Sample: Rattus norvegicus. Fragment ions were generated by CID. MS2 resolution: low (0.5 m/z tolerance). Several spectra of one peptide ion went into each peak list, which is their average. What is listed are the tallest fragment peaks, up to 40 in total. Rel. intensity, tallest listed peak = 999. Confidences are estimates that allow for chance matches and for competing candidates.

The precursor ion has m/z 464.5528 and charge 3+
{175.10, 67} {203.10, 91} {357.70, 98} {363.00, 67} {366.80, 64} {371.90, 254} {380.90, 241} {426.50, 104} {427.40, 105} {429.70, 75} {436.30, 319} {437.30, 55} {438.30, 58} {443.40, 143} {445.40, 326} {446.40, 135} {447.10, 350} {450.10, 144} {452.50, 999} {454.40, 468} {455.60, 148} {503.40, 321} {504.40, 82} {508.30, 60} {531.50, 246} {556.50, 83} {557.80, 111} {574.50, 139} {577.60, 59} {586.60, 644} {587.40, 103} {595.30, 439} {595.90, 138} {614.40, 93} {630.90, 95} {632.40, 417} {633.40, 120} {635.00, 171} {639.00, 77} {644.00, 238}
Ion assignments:
503.40 y5
632.40 y6
531.50 y9++
595.30 y10++
639.00 y11++
426.50 y11+++
203.10 b2
380.90 b6++
445.40 b7++
371.90 b6-H2O++
436.30 b7-H2O++
508.30 b9-H2O++
557.80 b10-H2O++
175.10 a2
504.40 y5 13C
633.40 y6 13C
Matches:
  DSQHYEEGSVIK: near certain, 99%
Modified residues: none; Theoretical neutral mass: 1390.6365 Da; Bonds covered: 5 of 11; Order not fixed by the main ion series: H4-E6, G8-K12